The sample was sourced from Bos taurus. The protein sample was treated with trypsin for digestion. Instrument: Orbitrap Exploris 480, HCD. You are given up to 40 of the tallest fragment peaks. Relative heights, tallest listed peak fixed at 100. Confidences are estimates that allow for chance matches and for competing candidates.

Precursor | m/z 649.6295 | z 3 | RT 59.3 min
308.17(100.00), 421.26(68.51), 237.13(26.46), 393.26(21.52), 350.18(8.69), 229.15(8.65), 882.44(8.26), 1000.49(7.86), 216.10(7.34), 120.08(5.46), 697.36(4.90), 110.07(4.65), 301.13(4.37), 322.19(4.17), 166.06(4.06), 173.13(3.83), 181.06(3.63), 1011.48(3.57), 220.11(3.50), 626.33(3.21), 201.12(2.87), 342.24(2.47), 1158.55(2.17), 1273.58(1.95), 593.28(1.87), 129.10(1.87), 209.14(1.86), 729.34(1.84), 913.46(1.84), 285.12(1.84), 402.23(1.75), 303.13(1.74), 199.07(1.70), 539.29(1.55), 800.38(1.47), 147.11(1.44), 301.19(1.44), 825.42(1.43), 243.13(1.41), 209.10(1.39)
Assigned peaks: 147.11 (y1), 301.19 (y3), 402.23 (y4), 539.29 (y5), 626.33 (y6), 697.36 (y7), 825.42 (y8), 882.44 (y9), 1011.48 (y10), 1158.55 (y11), 1273.58 (y12), 216.10 (b2), 303.13 (b3), 129.10 (y1-H2O), 199.07 (b2-NH3), 285.12 (b3-H2O), 110.07 (immonium H), 120.08 (immonium F)
Ranking: {"SQSLEEDFEGQASHTGPK": "secure"}
Modified residues: none
Theoretical neutral mass: 1945.8654 Da
Precursor mass error: +0.7 ppm
Explained intensity: 17%
Taxon: Bos taurus
Observed mass: 1945.867 Da
Order not shown by the fragments: S1-Q2, L4-E6, G16-P17